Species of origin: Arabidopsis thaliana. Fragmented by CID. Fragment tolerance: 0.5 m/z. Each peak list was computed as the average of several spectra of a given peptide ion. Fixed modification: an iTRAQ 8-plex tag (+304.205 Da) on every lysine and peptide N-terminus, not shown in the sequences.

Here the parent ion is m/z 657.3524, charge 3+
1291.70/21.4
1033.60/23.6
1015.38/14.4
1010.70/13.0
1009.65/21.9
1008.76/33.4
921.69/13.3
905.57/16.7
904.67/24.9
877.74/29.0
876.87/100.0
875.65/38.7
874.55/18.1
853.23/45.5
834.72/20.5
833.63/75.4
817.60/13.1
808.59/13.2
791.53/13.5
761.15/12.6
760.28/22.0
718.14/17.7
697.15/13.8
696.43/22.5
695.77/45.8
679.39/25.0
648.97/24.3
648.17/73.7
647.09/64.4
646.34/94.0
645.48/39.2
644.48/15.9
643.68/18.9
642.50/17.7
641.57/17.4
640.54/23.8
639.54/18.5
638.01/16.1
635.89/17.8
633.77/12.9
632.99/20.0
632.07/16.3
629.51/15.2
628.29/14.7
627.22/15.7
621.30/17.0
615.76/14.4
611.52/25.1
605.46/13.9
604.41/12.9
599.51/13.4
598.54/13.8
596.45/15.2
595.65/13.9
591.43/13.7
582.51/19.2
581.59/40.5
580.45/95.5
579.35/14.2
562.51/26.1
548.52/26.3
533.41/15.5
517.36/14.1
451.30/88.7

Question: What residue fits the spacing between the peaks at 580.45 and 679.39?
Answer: Gap of 98.94 observed, consistent with residue mass 99.07 for valine (V).

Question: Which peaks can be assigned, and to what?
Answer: 451.30 = y1 +K, 580.45 = y2 +E, 679.39 = y3 +V, 808.59 = y4 +E, 533.41 = b2 +EV, 904.67 = b5 +EEI, 1033.60 = b6 +E, 517.36 = b6++, 1291.70 = b8 +EE, 646.34 = b8++, 695.77 = b9++ +V, 791.53 = b4 or y4-NH3, 581.59 = y2 isotope, 905.57 = b5 isotope

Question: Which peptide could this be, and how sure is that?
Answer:
* EVEEIEEEVEK | 99%

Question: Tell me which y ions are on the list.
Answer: y1, y2, y3 and y4.

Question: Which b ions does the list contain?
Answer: b2, b5, b6, b8 and b9.

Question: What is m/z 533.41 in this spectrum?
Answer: The annotation at m/z 533.41 is b2, which stands for the first 2 residues (EV), charge 1+.